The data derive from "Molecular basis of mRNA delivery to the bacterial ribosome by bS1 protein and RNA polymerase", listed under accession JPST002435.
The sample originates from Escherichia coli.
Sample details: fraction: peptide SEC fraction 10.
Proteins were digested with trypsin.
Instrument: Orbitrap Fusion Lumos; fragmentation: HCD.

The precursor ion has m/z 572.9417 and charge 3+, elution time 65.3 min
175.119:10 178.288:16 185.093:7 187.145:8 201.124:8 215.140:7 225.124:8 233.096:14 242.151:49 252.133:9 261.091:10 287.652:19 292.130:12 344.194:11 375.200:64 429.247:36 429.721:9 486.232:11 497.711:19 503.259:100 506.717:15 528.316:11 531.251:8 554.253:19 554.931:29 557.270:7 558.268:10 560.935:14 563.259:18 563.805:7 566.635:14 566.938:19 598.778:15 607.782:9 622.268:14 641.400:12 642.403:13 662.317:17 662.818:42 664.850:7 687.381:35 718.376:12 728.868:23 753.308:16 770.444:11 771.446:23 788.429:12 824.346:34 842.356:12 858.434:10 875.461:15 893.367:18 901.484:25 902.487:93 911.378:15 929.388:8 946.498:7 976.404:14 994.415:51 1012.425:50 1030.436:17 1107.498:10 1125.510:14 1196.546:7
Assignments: {"503.259": "y4", "375.200": "y3", "1012.425": "b9-H2O", "687.381": "y6", "824.346": "b7-H2O", "728.868": "y13(2+)", "287.652": "y5(2+)", "566.938": "precursor-H2O(3+)", "563.259": "b10-H2O(2+)", "1030.436": "b9", "753.308": "b6-H2O", "506.717": "b9-H2O(2+)", "875.461": "y8", "911.378": "b8-H2O", "598.778": "b11-H2O(2+)", "1125.510": "b10-H2O", "233.096": "a2", "622.268": "b5-H2O", "788.429": "y7", "842.356": "b7", "486.232": "y4-NH3", "344.194": "y6(2+)", "175.119": "y1", "858.434": "y8-NH3", "261.091": "b2", "429.721": "y8-NH3(2+)", "252.133": "y4(2+)", "607.782": "b11(2+)", "929.388": "b8", "187.145": "internal-TL-CO", "557.270": "y5-NH3", "215.140": "internal-TL", "1196.546": "b11-H2O", "946.498": "y9"}
ID: EMLEHMASTLAQGE(me)R - 0.85; alternatively other - 0.15
Chemical formula: C70H117N21O25S2
Calculated monoisotopic mass: 1715.7971 Da
Precursor mass error: +3.6 ppm
Share of listed intensity explained: 51%
Source protein: Integration host factor subunit beta (ihfB, P0A6Y3)
Protein positions: 28-42
Residues the ladder does not order: E1-M2, L3-M6, G13-E14